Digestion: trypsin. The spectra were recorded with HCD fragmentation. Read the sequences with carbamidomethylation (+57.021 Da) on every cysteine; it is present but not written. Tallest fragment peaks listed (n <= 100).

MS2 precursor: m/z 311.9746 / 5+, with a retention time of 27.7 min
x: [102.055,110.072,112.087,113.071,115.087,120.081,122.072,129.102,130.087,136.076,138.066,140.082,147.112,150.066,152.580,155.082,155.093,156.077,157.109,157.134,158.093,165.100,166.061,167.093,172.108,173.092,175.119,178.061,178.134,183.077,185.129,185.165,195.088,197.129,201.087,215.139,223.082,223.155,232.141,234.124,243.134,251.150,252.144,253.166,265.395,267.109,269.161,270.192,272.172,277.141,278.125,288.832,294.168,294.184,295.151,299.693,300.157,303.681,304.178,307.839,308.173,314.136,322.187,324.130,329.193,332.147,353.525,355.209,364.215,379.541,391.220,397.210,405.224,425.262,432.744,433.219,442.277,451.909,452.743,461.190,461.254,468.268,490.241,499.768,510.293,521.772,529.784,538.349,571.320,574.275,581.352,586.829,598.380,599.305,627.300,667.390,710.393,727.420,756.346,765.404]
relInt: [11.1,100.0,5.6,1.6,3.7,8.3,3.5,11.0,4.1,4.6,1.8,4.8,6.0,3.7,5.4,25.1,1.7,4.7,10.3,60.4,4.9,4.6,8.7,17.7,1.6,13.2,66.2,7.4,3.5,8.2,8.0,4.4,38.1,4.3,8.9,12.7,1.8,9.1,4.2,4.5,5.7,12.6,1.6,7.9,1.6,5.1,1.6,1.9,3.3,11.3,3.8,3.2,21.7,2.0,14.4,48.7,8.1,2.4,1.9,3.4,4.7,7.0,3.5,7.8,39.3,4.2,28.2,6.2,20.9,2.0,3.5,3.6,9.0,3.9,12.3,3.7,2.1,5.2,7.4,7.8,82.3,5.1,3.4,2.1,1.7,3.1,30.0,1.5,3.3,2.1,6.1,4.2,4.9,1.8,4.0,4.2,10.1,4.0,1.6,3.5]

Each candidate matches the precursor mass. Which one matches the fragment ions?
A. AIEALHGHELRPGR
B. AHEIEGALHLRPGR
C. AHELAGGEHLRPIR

Pick A, AIEALHGHELRPGR. How many b and y ions match? 16 for A, 7 for B and 2 for C.

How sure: firm, 99%
Annotated peaks: 102.055: imm. E, 110.072: imm. H, 112.087: imm. R-NH3, 155.082: internal PG, 157.109: y1-H2O, 157.134: a2, 158.093: y1-NH3, 165.100: y3++, 167.093: internal HG-CO, 173.092: internal EA-CO, 175.119: y1, 183.077: internal EA-H2O, 185.129: b2, 195.088: internal HG, 201.087: internal EA, 215.139: internal IE-CO, 223.155: internal LH-CO, 232.141: y2, 243.134: internal IE, 251.150: internal LH, 267.109: internal HE, 270.192: internal LR, 288.832: y7+++, 299.693: y5++, 307.839: y8+++, 308.173: internal LHG, 322.187: internal ALH, 324.130: internal GHE, 329.193: y3, 332.147: internal HGH, 353.525: y9+++, 355.209: y6-H2O++, 364.215: y6++, 391.220: y10+++, 432.744: y7++, 452.743: y8-NH3++, 461.190: internal HGHE, 461.254: y8++, 468.268: y4-NH3, 529.784: y9++, 581.352: y5-NH3, 598.380: y5, 710.393: y6-NH3, 727.420: y6